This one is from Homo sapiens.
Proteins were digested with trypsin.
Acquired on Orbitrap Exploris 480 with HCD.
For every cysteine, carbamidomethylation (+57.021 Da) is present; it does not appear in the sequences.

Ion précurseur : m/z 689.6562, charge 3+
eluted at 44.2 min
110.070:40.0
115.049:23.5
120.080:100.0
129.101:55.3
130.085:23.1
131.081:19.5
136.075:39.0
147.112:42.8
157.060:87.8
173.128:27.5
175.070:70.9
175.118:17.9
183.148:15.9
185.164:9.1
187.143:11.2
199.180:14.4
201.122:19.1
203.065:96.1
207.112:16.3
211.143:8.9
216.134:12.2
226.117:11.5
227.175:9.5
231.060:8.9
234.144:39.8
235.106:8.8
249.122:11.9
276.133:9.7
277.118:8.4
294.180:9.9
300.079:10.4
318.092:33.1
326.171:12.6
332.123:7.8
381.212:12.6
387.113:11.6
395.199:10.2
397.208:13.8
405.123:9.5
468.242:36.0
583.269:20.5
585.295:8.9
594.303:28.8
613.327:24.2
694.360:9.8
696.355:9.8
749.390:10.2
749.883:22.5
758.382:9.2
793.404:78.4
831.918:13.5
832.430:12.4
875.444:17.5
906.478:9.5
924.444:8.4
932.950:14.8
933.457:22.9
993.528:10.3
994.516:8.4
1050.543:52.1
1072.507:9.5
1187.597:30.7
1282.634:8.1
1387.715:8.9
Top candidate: SDDSFQSLHGSLPLDSFSK - 99%
Precursor mass error: -6.0 ppm; Explained intensity: 77%; Precursor neutral mass: 2065.947 Da; Order taken from the database: S1-D2, S7-L8
Ion assignments:
110.070  immonium H
120.080  immonium F
129.101  y1-H2O
130.085  y1-NH3
147.112  y1
173.128  SL-CO internal
175.070  a2
183.148  LP-CO internal
201.122  SL internal
203.065  b2
207.112  SF-CO internal
211.143  LP internal
216.134  y2-H2O
231.060  DD internal
234.144  y2
235.106  SF internal
276.133  FQ internal
300.079  b3-H2O
318.092  b3
326.171  PLD internal
381.212  y3
387.113  b4-H2O
395.199  SLHG internal
397.208  y7²⁺
405.123  b4
468.242  y4
583.269  y5
585.295  y11-H2O²⁺
594.303  y11²⁺
694.360  y13²⁺
696.355  y6
749.390  y14-H2O²⁺
749.883  y14-NH3²⁺
758.382  y14²⁺
793.404  y7
831.918  y15²⁺
875.444  y16²⁺
906.478  y8
924.444  y17-NH3²⁺
932.950  y17²⁺
933.457  y17²⁺ M+1
993.528  y9
1050.543  y10
1187.597  y11
1387.715  y13